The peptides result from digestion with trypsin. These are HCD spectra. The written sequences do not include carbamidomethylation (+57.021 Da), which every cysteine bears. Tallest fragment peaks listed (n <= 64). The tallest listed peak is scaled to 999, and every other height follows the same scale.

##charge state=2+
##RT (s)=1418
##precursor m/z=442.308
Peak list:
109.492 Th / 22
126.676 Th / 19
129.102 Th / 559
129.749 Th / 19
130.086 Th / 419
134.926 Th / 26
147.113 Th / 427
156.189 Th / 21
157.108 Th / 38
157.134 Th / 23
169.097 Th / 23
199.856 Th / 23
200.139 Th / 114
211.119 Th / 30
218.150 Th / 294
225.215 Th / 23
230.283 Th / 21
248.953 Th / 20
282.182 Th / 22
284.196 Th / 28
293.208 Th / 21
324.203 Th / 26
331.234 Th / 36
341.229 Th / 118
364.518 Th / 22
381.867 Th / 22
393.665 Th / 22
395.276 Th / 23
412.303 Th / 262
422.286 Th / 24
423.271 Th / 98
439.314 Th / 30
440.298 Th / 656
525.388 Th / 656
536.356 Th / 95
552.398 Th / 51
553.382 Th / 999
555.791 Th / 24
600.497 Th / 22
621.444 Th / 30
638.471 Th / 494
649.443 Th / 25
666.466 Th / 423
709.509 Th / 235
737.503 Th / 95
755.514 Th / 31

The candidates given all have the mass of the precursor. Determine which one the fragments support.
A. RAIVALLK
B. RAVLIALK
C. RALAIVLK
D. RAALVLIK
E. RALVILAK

E

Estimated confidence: confident, 99%
What each peak is: 129.102 is y1-H2O, 130.086 is y1-NH3, 147.113 is y1, 200.139 is y2-H2O, 211.119 is b2-NH3, 218.150 is y2, 284.196 is int(ALV), 324.203 is b3-NH3, 331.234 is y3, 341.229 is b3, 412.303 is a4, 422.286 is b4-H2O, 423.271 is b4-NH3, 440.298 is b4, 525.388 is a5, 536.356 is b5-NH3, 553.382 is b5, 638.471 is a6, 649.443 is b6-NH3, 666.466 is b6, 709.509 is a7, 737.503 is b7